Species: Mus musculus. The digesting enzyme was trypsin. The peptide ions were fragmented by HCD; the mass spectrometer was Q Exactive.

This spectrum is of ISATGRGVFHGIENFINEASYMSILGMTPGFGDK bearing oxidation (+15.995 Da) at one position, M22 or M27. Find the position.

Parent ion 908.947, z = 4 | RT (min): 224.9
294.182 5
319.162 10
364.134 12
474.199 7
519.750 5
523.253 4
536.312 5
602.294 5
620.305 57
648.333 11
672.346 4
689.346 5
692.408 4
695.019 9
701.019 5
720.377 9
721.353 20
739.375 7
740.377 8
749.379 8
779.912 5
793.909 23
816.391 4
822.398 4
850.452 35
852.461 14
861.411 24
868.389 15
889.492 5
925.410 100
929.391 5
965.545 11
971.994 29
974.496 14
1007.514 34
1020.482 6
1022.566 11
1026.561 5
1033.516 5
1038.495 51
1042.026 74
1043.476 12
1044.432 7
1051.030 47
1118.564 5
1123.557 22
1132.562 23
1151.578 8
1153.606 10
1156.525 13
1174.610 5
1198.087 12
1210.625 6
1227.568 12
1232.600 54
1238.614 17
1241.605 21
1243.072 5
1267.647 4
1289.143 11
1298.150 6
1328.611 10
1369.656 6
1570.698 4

The modification resides on M27; written in full, ISATGRGVFHGIENFINEASYMSILGM(+15.99)TPGFGDK. y9 at 925.410, y10 at 1038.495 and b23(2+) at 1241.605 can be explained by M27 but not by M22.

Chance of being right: 0.99
Peaks accounted for: y3 at 319.16, int(PGFGD) at 474.20, y10(2+) at 519.75, y5 at 523.25, y6-H2O at 602.29, y6 at 620.31, b18(3+) at 648.33, b20(3+) at 701.02, b14(2+) at 720.38, y7 at 721.35, b15(2+) at 793.91, b16(2+) at 850.45, y9-CH4SO at 861.41, y8 at 868.39, b9 at 889.49, y9 at 925.41, b18(2+) at 971.99, y10-CH4SO at 974.50, b19(2+) at 1007.51, y10-H2O at 1020.48, y10 at 1038.50, b20-H2O(2+) at 1042.03, b20(2+) at 1051.03, b21-H2O(2+) at 1123.56, b21(2+) at 1132.56, y11 at 1151.58, y12-CH4SO at 1174.61, b22(2+) at 1198.09, b23-H2O(2+) at 1232.60, y12 at 1238.61, b23(2+) at 1241.61, b24-H2O(2+) at 1289.14, b24(2+) at 1298.15, y13 at 1369.66